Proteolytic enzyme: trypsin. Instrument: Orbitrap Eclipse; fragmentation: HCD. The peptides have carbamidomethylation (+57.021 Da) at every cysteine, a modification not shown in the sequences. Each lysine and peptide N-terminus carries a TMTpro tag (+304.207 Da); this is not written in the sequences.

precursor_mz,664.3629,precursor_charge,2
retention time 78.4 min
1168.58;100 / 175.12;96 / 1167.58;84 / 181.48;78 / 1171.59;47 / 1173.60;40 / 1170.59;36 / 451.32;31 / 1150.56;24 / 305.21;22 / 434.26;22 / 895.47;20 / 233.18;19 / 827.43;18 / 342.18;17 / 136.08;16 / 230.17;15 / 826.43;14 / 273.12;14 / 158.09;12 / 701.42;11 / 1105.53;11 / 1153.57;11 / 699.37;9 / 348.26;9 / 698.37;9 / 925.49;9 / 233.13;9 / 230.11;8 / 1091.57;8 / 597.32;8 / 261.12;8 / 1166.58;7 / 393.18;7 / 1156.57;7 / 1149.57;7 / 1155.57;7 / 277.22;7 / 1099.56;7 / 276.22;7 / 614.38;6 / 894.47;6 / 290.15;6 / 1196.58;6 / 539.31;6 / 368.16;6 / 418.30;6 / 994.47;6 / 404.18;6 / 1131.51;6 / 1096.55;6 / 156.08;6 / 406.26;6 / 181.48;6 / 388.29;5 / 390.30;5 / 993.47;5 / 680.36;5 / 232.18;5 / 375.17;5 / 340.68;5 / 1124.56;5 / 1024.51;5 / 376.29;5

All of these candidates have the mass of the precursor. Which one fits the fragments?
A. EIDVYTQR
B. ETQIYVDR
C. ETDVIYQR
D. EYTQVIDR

D. b and y ion matches: 3 for A, 4 for B, 3 for C and 8 for D.

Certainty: 99%
Fragment ions:
* 136.08 = Imm-Y
* 158.09 = y(1)-NH3+
* 175.12 = y(1)+
* 273.12 = y(2)-NH3+
* 290.15 = y(2)+
* 305.21 = cleaved tag
* 375.17 = internal-YTQ-H2O
* 393.18 = internal-YTQ
* 406.26 = a(1)+
* 434.26 = b(1)+
* 597.32 = b(2)+
* 680.36 = b(3)-H2O+
* 698.37 = b(3)+
* 826.43 = b(4)+
* 894.47 = y(7)+
* 925.49 = b(5)+